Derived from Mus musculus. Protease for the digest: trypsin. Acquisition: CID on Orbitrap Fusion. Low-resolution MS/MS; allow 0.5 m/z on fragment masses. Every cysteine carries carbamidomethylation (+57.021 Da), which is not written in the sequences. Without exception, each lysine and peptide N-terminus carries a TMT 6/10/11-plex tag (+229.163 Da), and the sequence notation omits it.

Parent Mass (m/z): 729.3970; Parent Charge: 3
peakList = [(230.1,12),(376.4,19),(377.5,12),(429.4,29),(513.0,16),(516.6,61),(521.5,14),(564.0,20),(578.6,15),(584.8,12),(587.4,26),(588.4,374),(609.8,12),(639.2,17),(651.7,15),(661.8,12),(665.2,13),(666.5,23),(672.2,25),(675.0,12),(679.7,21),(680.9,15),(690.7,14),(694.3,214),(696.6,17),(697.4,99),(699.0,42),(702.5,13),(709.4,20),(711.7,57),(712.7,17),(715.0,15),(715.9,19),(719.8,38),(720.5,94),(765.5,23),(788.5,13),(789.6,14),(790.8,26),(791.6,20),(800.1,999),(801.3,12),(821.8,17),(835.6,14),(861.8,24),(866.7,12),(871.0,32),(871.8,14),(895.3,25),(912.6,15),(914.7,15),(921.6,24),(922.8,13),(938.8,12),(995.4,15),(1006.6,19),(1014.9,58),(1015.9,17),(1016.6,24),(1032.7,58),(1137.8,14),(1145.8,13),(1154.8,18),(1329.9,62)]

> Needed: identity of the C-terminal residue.
It is arginine (R).

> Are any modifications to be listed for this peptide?
No, nothing to report.

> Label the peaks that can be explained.
1032.7 (y10), 1329.9 (y13), 871.0 (b14^2+), 921.6 (b15^2+), 709.4 (b11-H2O^2+), 588.4 (y6 or b3), 800.1 (y15^2+ or b12^2+)

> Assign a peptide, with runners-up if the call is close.
- ENDLRPSLPPSYAATVAR 0.99

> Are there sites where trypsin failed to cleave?
Zero missed sites.

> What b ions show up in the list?
b14 and b15.

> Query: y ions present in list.
y10 and y13.

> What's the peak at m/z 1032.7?
m/z 1032.7 is assigned as y10, that is, the last 10 residues (PPSYAATVAR), charge 1+.